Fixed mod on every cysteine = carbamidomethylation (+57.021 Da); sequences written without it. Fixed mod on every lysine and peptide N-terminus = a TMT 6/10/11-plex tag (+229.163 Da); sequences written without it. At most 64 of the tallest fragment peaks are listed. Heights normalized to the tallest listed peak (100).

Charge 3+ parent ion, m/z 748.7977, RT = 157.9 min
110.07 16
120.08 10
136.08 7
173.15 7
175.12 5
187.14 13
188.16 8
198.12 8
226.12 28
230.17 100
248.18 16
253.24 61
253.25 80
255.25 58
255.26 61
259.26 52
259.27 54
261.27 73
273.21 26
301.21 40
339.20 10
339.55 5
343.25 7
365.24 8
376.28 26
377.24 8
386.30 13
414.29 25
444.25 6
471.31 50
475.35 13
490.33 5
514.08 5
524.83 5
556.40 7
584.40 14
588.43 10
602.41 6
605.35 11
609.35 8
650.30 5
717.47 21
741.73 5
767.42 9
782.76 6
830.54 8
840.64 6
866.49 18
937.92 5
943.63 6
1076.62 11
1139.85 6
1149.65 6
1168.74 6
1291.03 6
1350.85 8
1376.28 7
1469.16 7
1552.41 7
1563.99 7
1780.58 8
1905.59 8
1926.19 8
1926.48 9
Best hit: LHEGTVPLPQLIEIVK - 0.90
Modified residues: only the fixed ones
Calculated mass: 2243.3659 Da
Intensity explained: 22%
Cleavages seen: 11 of 15
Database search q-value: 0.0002
Protein's organism: Mytilus galloprovincialis
Precursor neutral mass: 2243.371 Da
Order taken from the database: H2-E3, G4-T5, P7-L8, P9-Q10
Marked peaks:
110.07 16 Imm-H
120.08 10 unknown
136.08 7 unknown
173.15 7 unknown
175.12 5 unknown
187.14 13 unknown
188.16 8 unknown
198.12 8 unknown
226.12 28 unknown
230.17 100 intact tag
248.18 16 unknown
253.24 61 unknown
253.25 80 unknown
255.25 58 unknown
255.26 61 unknown
259.26 52 unknown
259.27 54 unknown
261.27 73 unknown
273.21 26 unknown
301.21 40 unknown
339.20 10 unknown
339.55 5 unknown
343.25 7 b1
365.24 8 unknown
376.28 26 y1
377.24 8 unknown
386.30 13 unknown
414.29 25 unknown
444.25 6 unknown
471.31 50 unknown
475.35 13 y2
490.33 5 unknown
514.08 5 unknown
524.83 5 unknown
556.40 7 unknown
584.40 14 unknown
588.43 10 y3
602.41 6 unknown
605.35 11 unknown
609.35 8 b3
650.30 5 unknown
717.47 21 y4
741.73 5 unknown
767.42 9 b5
782.76 6 unknown
830.54 8 y5
840.64 6 unknown
866.49 18 b6
937.92 5 unknown
943.63 6 y6
1076.62 11 b8
1139.85 6 unknown
1149.65 6 unknown
1168.74 6 y8
1291.03 6 unknown
1350.85 8 unknown
1376.28 7 unknown
1469.16 7 unknown
1552.41 7 unknown
1563.99 7 unknown
1780.58 8 unknown
1905.59 8 unknown
1926.19 8 unknown
1926.48 9 unknown

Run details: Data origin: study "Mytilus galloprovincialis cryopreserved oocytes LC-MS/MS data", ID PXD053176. The material is from Mytilus galloprovincialis. Proteolytic enzyme: trypsin. MS/MS acquired on LTQ Orbitrap Elite.